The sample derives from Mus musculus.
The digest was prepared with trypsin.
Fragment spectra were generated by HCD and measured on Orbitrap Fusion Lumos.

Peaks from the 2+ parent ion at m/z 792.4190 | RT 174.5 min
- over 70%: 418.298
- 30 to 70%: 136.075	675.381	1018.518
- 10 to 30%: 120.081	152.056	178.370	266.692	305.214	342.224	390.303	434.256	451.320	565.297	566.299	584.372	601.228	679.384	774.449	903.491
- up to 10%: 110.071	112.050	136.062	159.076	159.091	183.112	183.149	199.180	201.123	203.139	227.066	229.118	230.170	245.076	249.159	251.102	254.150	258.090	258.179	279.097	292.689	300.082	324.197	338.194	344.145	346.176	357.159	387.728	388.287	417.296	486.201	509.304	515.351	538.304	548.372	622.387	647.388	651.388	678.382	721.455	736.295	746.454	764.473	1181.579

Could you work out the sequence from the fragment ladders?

The 2+ precursor ion, m/z 792.4190, has neutral mass 1582.823 Da.

For the b series, read from the N-terminus and start from a proton (1.007):
b1 418.298: +417.291 = L/I with the terminal +304.21
b2 515.351: +97.053 = P
b3 675.381: +160.030 = C(+57.02)
b4 774.449: +99.068 = V
b5 903.491: +129.042 = E
b6 1018.518: +115.027 = D
b7 1181.579: +163.061 = Y
The gap from the last b ion to the whole peptide (MH+, less water) is 384.24, which corresponds to an unresolved gap

Combined: (tmtpro)-LPC(cam)VEDY[384.24 Da]. These steps give only the mass of each gap. I and L are not distinguished.

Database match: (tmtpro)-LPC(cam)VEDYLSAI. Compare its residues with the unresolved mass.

- LSAI: calculated 384.237, observed 384.24
Calculated mass 1582.824 Da; observed 1582.823 Da.

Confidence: 99%
Assignments:
136.08 immonium Y
159.08 internal SA
183.11 internal LS-H2O
201.12 internal LS
203.14 y(2)
227.07 internal ED-H2O
229.12 internal VE
245.08 internal ED
251.10 internal DY-CO
258.09 internal PC(cam)
279.10 internal DY
305.21 intact tag
344.15 internal VED
357.16 internal PC(cam)V
390.30 a(1)
418.30 b(1)
486.20 internal PC(cam)VE
515.35 b(2)
601.23 internal PC(cam)VED
647.39 a(3)
675.38 b(3)
746.45 a(4)
774.45 b(4)
903.49 b(5)
1018.52 b(6)
1181.58 b(7)